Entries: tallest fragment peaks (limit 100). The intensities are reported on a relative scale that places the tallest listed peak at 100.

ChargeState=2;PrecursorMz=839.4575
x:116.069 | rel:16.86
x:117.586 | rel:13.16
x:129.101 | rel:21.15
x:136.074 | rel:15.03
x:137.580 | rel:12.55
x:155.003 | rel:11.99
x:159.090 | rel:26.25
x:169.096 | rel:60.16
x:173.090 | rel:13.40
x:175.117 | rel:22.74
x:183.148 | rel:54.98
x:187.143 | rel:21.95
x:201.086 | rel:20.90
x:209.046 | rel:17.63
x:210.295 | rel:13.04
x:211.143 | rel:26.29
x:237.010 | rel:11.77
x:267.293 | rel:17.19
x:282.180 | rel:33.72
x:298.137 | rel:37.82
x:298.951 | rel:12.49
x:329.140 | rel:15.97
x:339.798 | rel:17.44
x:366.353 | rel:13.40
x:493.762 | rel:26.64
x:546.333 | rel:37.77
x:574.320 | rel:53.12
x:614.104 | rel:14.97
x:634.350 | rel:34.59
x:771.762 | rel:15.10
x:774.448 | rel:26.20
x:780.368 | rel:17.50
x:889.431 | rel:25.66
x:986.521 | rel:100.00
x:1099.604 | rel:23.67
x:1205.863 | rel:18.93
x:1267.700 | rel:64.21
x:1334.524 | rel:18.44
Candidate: AEPLPALPDLDSGKVR (prob. 0.99)
Modifications: none; Monoisotopic mass: 1676.9097 Da; Backbone bonds with an ion: 8 of 15; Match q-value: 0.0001; Neutral mass: 1676.900 Da
Identified fragments:
169.096  PA internal
173.090  a2
175.117  y1
183.148  PL-CO internal
201.086  b2
211.143  PL internal
282.180  LPA internal
298.137  b3
493.762  y9++
546.333  y5
634.350  y12++
774.448  y7
986.521  y9
1099.604  y10
1267.700  y12

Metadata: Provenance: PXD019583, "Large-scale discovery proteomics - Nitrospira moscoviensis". The material is from Nitrospira moscoviensis. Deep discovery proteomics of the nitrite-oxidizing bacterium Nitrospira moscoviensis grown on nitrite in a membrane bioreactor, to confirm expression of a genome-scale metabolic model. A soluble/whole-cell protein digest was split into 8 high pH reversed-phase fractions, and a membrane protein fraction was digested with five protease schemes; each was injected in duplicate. The sample: run type: fraction series; strain: M-1; genome: NZ_CP011801.1; material: cells; medium: NOB mineral salts medium with nitrite; setting: membrane bioreactor, steady state; extract: soluble protein fraction, high pH reversed-phase fractionated; fraction: high pH fraction 4. Protease for the digest: trypsin. The instrument in this experiment was Q Exactive.